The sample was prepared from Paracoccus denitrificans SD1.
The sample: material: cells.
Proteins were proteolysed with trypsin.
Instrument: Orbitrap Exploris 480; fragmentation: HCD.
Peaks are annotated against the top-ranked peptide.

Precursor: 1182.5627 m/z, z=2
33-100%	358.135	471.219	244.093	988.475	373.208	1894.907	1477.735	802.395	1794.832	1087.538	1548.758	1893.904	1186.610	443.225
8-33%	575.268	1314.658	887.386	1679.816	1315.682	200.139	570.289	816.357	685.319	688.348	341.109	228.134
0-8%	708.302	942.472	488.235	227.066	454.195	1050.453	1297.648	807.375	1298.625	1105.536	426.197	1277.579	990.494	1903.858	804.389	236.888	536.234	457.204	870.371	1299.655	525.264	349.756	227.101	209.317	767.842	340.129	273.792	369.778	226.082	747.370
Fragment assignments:
| m/z | ion |
|---|---|
| 373.208 | y3+ |
| 488.235 | y4+ |
| 575.268 | y5+ |
| 688.348 | y6+ |
| 802.395 | y7+ |
| 988.475 | y8+ |
| 1087.538 | y9+ |
| 1186.610 | y10+ |
| 1314.658 | y11+ |
| 1477.735 | y12+ |
| 1548.758 | y13+ |
| 1679.816 | y14+ |
| 1794.832 | y15+ |
| 1893.904 | y16+ |
| 244.093 | b2+ |
| 358.135 | b3+ |
| 471.219 | b4+ |
| 570.289 | b5+ |
| 685.319 | b6+ |
| 816.357 | b7+ |
| 887.386 | b8+ |
| 1050.453 | b9+ |
| 1277.579 | b11+ |
| 1297.648 | y11-NH3+ |
| 226.082 | b2-H2O+ |
| 227.066 | b2-NH3+ |
| 340.129 | b3-H2O+ |
| 341.109 | b3-NH3+ |
| 454.195 | b4-NH3+ |
| 870.371 | b8-NH3+ |
| 443.225 | a4+ |
| 200.139 | int NI-CO |
| 227.101 | int PE |
| 228.134 | int NI |
| 1894.907 | y16+ iso1 |
Best hit: DQNIVDMAYQVVWNISDPEK
Match probability: 99%
Modified residues: none | Elemental formula: C104H158N26O35S | Calculated mass: 2363.1104 Da | Explained intensity: 90% | Protein: Protein HflK (Pden_3670, A1B893) | Residues: 177-196 | Organism: Paracoccus denitrificans